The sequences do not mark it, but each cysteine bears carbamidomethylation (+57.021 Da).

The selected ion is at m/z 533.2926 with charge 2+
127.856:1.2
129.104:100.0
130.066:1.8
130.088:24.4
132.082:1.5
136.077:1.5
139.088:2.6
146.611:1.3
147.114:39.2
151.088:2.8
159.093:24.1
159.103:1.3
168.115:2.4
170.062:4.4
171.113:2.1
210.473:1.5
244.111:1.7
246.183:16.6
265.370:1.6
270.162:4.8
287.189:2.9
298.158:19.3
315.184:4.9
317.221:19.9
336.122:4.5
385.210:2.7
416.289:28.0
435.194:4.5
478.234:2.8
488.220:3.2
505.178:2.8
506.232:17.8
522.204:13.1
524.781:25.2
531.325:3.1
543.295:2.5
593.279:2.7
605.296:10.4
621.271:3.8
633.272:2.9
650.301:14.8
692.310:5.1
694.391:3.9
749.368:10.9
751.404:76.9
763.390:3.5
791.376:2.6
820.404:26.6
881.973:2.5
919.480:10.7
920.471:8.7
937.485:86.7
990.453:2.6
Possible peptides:
#1 KWGYDVAVK: confident, 99%
Elemental formula: C51H76N12O13; Precursor mass error: +4.8 ppm; Intensity explained: 84%; Bonds covered: 6 of 8; From protein: Receptor-interacting serine/threonine-protein kinase 3 (RIPK3, Q9Y572); Taxon: Homo sapiens; Residues the ladder does not order: G3-D5
Marked peaks: y1 147.11, y2 246.18, y3 317.22, y4 416.29, y7 751.40, y8 937.49, b2 315.18, b5 650.30, b6 749.37, b7 820.40, b8 919.48, y1-H2O 129.10, y1-NH3 130.09, b2-NH3 298.16, b5-NH3 633.27, a2 287.19, prec-NH3^2+ 524.78, int VA 171.11, int WG 244.11, int GYD 336.12, int DVAV 385.21, int GYDV 435.19, int WGYD 522.20, imm. Y 136.08, imm. W 159.09

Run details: The sample comes from Homo sapiens. Digestion: trypsin. Tandem mass spectra were obtained by HCD.